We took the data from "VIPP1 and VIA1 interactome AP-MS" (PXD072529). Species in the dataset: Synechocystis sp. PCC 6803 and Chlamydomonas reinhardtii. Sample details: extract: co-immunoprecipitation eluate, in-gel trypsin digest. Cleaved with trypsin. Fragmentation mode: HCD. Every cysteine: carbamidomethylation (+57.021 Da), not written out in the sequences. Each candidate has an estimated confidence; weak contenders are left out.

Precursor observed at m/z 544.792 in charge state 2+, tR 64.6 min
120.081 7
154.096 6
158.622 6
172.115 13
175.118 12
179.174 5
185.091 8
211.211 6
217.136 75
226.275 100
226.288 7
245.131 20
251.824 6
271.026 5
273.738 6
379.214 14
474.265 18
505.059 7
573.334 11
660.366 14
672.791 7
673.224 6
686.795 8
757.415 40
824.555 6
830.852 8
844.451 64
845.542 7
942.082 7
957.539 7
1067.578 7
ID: MISPSVLADR
How sure: secure, 99%
Also possible: none
Modified residues: none
Calculated mass: 1087.5696 Da
Bonds covered: 7 of 9
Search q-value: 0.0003
From protein: 40S ribosomal protein S25 (CHLRE_08g382500v5, A8IZ36)
Observed mass: 1087.569 Da
Residues whose order the peaks leave open: L7-D9
Assigned peaks: 175.12 y_1+ | 185.09 int(SP) | 217.14 a_2+ | 245.13 b_2+ | 379.21 y_7++ | 474.27 y_4+ | 573.33 y_5+ | 660.37 y_6+ | 757.42 y_7+ | 844.45 y_8+ | 957.54 y_9+